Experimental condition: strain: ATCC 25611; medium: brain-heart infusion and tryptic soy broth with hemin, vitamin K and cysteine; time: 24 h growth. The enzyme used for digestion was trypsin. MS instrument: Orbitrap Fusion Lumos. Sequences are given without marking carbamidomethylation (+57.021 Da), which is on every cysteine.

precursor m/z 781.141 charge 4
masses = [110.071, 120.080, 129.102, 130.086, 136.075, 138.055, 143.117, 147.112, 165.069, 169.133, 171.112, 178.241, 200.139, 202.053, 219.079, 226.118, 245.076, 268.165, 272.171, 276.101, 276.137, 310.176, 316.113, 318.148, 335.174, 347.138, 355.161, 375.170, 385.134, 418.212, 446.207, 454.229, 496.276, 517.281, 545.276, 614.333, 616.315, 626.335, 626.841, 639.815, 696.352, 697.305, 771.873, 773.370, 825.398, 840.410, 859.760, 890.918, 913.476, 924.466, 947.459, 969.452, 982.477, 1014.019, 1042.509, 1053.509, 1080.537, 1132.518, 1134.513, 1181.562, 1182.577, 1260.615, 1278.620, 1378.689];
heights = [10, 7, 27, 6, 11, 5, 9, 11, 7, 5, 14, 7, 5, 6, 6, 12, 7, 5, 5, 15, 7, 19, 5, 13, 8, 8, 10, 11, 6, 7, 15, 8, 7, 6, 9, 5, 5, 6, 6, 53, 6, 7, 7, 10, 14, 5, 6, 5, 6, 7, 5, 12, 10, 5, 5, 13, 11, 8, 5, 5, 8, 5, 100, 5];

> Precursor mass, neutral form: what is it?
Applying (m/z − 1.00728) × 4 yields 3120.535 Da.

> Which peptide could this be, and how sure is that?
1. VAM[Oxidation]QVAAM[Oxidation]KPVALDEASVPQEVKEEEYK 0.99

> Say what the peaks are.
1278.620 is y(10); 639.815 is y(10)++; 129.102 is y(1)-H2O; 310.176 is y(2); 446.207 is b(4); 276.101 is M[Oxidation]Q internal; 171.112 is b(2); 825.398 is y(6); 318.148 is b(3); 1053.509 is y(8); 226.118 is PQ internal; 136.075 is immonium Y; 1080.537 is y(19)++; 375.170 is M[Oxidation]QV internal; 147.112 is y(1); 355.161 is PQE internal; 982.477 is y(17)++; 545.276 is b(5); 143.117 is a(2); 347.138 is AM[Oxidation]Q internal; 454.229 is VPQE internal; 697.305 is y(5); 496.276 is PVALD internal; 924.466 is y(7); 245.076 is DE internal; 418.212 is a(4); 276.137 is M[Oxidation]K internal; 859.760 is y(23)+++; 219.079 is AM[Oxidation] internal; 130.086 is y(1)-NH3; 517.281 is a(5); 1042.509 is b(10)-NH3; 1260.615 is y(10)-H2O; 616.315 is b(6); 268.165 is PVA internal; 1181.562 is y(9); 316.113 is DEA internal